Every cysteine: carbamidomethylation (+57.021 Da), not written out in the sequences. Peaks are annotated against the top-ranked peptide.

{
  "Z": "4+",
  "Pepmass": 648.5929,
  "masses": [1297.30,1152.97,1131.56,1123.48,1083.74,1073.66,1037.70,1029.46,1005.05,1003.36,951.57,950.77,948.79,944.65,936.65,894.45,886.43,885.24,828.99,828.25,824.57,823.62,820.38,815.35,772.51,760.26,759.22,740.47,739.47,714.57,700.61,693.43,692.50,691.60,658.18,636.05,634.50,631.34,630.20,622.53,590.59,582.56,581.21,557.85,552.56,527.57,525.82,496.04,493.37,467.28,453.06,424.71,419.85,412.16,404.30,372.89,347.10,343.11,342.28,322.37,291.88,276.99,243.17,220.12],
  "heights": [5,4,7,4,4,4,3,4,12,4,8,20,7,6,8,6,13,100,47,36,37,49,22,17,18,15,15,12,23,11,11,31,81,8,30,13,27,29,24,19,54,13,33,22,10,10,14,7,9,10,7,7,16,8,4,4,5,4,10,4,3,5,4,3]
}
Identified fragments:
- 692.50: y6
- 823.62: y7 +M
- 936.65: y8 +I
- 525.82: y9^2+ +N
- 1083.74: y19^2+
- 419.85: b8^2+
- 493.37: b9^2+ +F
- 557.85: b10^2+ +E
- 622.53: b11^2+ +E
- 658.18: b12^2+ +A
- 714.57: b13^2+ +I
- 828.25: b15^2+ +NN
- 885.24: b16^2+ +I
- 950.77: b17^2+ +M
- 739.47: b7 or y13^2+
- 820.38: b8-H2O or b15-NH3^2+
- 693.43: y6 isotope
Proposed peptides:
- SGR[+10.0083]DALEVFEEAINNIMPVLEVK[+8.0142], probability 99%
PTMs: a heavy SILAC label on R3 and a heavy SILAC label on K23; Molecular formula: C101[13C]12H185N23[15N]6O37S; Monoisotopic mass: 2590.3432 Da; Precursor mass error: -0.3 ppm; Bond coverage: 11 of 22; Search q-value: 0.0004; Species: Staphylococcus aureus; Residues whose order the peaks leave open: S1-D4, A5-V8, P18-K23

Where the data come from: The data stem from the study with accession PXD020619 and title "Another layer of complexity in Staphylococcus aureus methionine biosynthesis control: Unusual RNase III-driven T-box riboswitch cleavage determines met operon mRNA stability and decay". Sample: Staphylococcus aureus subsp. aureus str. Newman. Sample conditions: strain: Newman; material: cells; medium: chemically defined medium without methionine; treatment: methionine addition after methionine deprivation; dose: 10 mM methionine. Peptides were generated by digestion with trypsin. Fragment tolerance: 0.5 m/z.